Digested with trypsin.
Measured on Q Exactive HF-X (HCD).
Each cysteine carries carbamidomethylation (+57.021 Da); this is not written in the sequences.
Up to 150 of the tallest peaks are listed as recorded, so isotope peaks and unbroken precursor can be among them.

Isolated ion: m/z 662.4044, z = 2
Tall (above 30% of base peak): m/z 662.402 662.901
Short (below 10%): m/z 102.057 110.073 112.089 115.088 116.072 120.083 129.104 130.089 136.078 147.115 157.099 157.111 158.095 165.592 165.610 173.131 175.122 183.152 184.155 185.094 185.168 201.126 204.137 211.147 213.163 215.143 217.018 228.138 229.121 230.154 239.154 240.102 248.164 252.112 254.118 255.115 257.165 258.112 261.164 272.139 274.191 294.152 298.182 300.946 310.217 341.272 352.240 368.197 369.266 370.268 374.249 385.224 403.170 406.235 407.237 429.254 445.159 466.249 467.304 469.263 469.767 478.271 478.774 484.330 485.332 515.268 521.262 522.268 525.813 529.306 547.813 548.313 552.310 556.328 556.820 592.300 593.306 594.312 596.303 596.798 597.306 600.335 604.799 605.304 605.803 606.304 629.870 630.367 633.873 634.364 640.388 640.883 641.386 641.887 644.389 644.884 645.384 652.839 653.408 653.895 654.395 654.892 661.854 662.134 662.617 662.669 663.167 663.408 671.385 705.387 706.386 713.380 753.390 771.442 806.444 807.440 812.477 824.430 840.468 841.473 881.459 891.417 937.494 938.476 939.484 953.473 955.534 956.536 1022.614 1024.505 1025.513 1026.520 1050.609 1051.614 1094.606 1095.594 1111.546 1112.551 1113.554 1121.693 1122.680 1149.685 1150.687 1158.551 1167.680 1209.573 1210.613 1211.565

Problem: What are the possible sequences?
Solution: LVRPSGTEPLVR [99%]

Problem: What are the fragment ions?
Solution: 102.057 (immonium E) | 112.089 (immonium R-NH3) | 157.099 (PS-CO internal) | 157.111 (y1-H2O) | 158.095 (y1-NH3) | 175.122 (y1) | 183.152 (PL-CO internal) | 184.155 (PL-CO internal M+1) | 185.094 (PS internal) | 185.168 (a2) | 211.147 (PL internal) | 213.163 (b2) | 257.165 (y2-NH3) | 274.191 (y2) | 310.217 (PLV internal) | 341.272 (a3) | 352.240 (b3-NH3) | 369.266 (b3) | 370.268 (b3 M+1) | 467.304 (y4-NH3) | 469.263 (b9 2+) | 469.767 (b9 2+ M+1) | 478.271 (y9 2+) | 478.774 (y9 2+ M+1) | 484.330 (y4) | 485.332 (y4 M+1) | 525.813 (b10 2+) | 547.813 (y10-NH3 2+) | 548.313 (y10-NH3 2+ M+1) | 556.328 (y10 2+) | 662.402 (precursor 2+) | 662.901 (precursor 2+ M+1) | 663.408 (precursor 2+ M+2) | 771.442 (y7) | 812.477 (a8) | 840.468 (b8) | 841.473 (b8 M+1) | 955.534 (y9) | 956.536 (y9 M+1) | 1022.614 (a10) | 1050.609 (b10) | 1051.614 (b10 M+1) | 1094.606 (y10-NH3) | 1149.685 (b11) | 1150.687 (b11 M+1)

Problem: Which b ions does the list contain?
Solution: b2, b3, b8, b9, b10 and b11.